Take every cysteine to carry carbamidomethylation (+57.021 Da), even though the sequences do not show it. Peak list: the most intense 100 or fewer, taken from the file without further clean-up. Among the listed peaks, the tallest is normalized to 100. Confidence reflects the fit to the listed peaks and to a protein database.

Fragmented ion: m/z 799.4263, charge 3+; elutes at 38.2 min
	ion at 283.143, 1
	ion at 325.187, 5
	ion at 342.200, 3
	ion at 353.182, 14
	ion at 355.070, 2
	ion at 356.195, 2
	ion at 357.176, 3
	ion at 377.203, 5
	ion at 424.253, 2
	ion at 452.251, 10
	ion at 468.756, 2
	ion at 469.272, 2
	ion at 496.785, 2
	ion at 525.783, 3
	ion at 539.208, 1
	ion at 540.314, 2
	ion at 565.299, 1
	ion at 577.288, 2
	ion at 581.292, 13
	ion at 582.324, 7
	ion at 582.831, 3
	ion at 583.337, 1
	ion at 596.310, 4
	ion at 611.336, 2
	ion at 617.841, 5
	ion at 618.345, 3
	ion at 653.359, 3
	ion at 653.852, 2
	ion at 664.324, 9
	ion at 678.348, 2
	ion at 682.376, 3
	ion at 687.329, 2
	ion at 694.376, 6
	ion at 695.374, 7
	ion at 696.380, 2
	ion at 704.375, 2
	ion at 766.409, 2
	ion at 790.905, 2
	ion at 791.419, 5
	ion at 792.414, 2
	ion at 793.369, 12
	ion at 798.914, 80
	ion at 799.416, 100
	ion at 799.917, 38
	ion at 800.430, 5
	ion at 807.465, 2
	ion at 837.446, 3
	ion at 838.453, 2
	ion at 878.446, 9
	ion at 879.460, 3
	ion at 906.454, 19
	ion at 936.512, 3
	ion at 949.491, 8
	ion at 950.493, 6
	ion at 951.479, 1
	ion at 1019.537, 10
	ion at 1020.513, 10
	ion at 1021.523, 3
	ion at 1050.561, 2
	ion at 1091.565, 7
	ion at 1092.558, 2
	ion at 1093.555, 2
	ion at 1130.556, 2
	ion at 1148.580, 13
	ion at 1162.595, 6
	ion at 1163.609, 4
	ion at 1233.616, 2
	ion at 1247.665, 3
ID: LENPAAVAAVNLAAAAASSEVVTEK - secure
PTMs: none
Matched intensity: 19%
Bonds covered: 16 of 24
Observed mass: 2395.257 Da
Fragment annotation:
ion	m/z
internal-NPA	283.143
internal-AAVN	356.195
b3	357.176
y3	377.203
b6	596.310
b7-NH3	678.348
b7	695.374
b7 13C	696.380
y6	704.375
b8	766.409
y7	791.419
b9	837.446
b9 13C	838.453
y8	878.446
b10	936.512
y9	949.491
y9 13C	950.493
y10	1020.513
y10 13C	1021.523
b11	1050.561
y11	1091.565
y12	1162.595
y13	1233.616

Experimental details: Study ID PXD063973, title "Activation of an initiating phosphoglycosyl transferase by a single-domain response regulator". Sample source (organism): Myxococcus xanthus DK 1622. Recorded for this sample: strain: DK1622 background; material: cells. Enzyme used for proteolysis: trypsin. These are HCD spectra acquired on Orbitrap Exploris 480.